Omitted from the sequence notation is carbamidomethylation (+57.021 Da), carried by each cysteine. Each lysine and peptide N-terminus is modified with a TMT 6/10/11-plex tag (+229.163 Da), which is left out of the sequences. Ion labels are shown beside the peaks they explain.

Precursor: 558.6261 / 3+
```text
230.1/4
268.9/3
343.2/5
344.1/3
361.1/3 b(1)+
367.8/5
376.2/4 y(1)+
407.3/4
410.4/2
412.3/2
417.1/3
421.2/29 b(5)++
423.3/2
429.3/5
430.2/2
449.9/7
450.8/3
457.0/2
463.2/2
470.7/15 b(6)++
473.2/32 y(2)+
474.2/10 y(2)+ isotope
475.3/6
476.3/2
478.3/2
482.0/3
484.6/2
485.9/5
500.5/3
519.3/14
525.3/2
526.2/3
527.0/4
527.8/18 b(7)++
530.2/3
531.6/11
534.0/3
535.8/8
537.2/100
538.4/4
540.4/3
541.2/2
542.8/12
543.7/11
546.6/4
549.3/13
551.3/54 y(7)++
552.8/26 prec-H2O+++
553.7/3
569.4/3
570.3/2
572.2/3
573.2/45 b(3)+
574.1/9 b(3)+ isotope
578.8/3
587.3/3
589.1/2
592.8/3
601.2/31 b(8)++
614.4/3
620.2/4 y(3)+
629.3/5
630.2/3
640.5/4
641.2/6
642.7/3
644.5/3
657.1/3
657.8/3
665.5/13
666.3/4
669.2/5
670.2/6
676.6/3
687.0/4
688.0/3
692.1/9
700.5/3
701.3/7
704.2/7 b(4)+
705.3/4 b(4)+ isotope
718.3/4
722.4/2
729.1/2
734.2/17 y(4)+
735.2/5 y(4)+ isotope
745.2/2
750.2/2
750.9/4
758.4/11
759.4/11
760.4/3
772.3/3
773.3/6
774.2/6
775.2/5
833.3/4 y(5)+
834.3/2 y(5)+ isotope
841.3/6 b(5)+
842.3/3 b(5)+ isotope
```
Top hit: MPDMHVNM[Oxidation]PK - 99%
Molecular formula: C66[13C]8H122N16[15N]2O19S3 | Monoisotopic mass: 1672.8505 Da | Error: +3.6 ppm | Backbone bonds with an ion: 8 of 9 | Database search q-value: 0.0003 | Protein's organism: Homo sapiens | Observed mass: 1672.856 Da

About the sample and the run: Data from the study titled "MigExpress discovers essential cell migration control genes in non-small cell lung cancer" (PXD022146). Sample from Homo sapiens. Sample details: material: cultured cells (cell lysate); medium: RPMI with 10% FBS. Proteins were cut into peptides with trypsin. Run on Orbitrap Fusion Lumos, fragmented with CID. Expect fragment mass errors of up to 0.5 m/z.